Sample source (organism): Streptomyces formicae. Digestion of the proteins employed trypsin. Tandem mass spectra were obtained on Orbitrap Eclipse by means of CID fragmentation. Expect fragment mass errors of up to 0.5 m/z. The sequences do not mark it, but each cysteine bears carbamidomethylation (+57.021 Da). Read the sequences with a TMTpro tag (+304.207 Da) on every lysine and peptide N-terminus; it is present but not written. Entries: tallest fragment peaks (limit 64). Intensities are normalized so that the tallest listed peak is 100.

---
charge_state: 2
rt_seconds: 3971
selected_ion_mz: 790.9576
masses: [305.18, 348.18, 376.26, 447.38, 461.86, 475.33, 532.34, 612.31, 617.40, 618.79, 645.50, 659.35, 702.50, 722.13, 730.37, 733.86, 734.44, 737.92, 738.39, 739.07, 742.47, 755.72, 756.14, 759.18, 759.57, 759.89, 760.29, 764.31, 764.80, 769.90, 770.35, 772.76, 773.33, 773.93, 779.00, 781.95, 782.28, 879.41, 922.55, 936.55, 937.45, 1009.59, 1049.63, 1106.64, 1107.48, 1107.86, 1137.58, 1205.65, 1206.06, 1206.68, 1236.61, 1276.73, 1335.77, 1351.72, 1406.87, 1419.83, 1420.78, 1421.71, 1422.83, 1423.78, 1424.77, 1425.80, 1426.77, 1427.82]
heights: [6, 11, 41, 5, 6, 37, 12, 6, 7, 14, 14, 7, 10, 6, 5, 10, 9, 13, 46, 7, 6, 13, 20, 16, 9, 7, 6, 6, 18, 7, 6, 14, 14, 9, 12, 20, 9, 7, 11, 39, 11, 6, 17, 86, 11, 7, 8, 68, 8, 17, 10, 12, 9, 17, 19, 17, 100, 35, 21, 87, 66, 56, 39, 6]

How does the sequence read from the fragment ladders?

At charge 2+, a precursor m/z of 790.9576 gives a neutral mass of 1579.901 Da.

Reading the y ions from the C-terminus, with water plus a proton (19.018) as the start:
y ion 659.35: +640.33 = a gap of unknown composition
y ion 879.41: +220.06 = a gap that could be G + Y
y ion 936.55: +57.14 = G
y ion 1049.63: +113.08 = L/I
y ion 1106.64: +57.01 = G
y ion 1205.65: +99.01 = V
From the last y ion to the intact peptide (MH+): 375.26 = A with the terminal +304.21

Stepping through the b ions from the N-terminus, beginning from a proton (1.007):
b1 376.26: +375.25 = A with the terminal +304.21
b2 475.33: +99.07 = V
b3 532.34: +57.01 = G
b4 645.50: +113.16 = L/I
b5 702.50: +57.00 = G
b6 759.57: +57.07 = G
b7 922.55: +162.98 = Y
b8 1009.59: +87.04 = S
b9 1137.58: +127.99 = Q
b10 1236.61: +99.03 = V
b11 1335.77: +99.16 = V
b12 1406.87: +71.10 = A
Mass difference, last b ion to MH+ minus H2O: 156.03 = R

For the matched peptide, AVGLGGYSQVVAR, the calculated mass is 1579.901 Da. The ladders do not distinguish L from I.

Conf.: secure
Interpreted peaks: {"1106.64": "y11", "1205.65": "y12", "376.26": "b1", "936.55": "y9", "475.33": "b2", "781.95": "precursor-H2O(2+)", "1406.87": "b12", "1049.63": "y10", "645.50": "b4", "532.34": "b3", "922.55": "b7", "937.45": "y9 M+1", "1107.48": "y11 M+1", "348.18": "a1", "1236.61": "b10", "702.50": "b5", "1335.77": "b11", "759.57": "b6", "1137.58": "b9", "659.35": "y6", "879.41": "y8", "617.40": "a4", "1009.59": "b8", "742.47": "b6-NH3", "447.38": "a2"}